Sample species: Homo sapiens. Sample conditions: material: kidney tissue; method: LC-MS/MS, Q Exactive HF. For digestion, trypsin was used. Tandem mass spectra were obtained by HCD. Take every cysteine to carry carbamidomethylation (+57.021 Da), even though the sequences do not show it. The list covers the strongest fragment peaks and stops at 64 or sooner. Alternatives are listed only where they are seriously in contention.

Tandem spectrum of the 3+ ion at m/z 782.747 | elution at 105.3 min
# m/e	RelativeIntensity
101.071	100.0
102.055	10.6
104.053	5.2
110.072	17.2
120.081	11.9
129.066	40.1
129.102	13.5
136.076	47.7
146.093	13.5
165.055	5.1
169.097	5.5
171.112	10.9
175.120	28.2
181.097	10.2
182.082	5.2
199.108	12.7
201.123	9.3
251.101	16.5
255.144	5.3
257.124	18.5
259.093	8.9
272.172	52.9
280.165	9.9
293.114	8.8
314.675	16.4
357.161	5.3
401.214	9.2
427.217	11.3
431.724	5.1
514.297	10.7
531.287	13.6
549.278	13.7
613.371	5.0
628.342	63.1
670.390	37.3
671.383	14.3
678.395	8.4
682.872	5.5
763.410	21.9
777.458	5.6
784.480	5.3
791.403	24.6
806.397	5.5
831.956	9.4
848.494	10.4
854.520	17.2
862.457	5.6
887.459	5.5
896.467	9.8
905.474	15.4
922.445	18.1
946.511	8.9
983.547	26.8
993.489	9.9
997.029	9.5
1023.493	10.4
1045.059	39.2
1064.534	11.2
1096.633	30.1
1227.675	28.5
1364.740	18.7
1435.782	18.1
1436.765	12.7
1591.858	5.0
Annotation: 101.071 is a2, 272.172 is y2, 129.066 is b2, 1045.059 is y20++, 670.390 is y6, 1096.633 is y10, 1227.675 is y11, 175.120 is y1, 983.547 is y9, 763.410 is y22+++, 1364.740 is y12, 257.124 is b3, 1435.782 is y13, 854.520 is y8, 110.072 is immonium H, 199.108 is internal-PT, 427.217 is internal-PTVE, 171.112 is internal-VA, 514.297 is y4, 102.055 is immonium E, 181.097 is internal-PT-H2O, 896.467 is y17++, 831.956 is y16++, 201.123 is internal-TV, 401.214 is y3, 887.459 is y17-H2O++, 682.872 is y12++, 255.144 is y2-NH3, 104.053 is immonium M, 1591.858 is y15, 613.371 is y5
Ranked matches:
* GAQPTVEAGVAHMIEALGVLEPR isolated at M+1 90%
Formula: C102H169N29O32S
Bond coverage: 18 of 22
Taxon: Homo sapiens
Observed mass: 2345.219 Da (M+1 peak)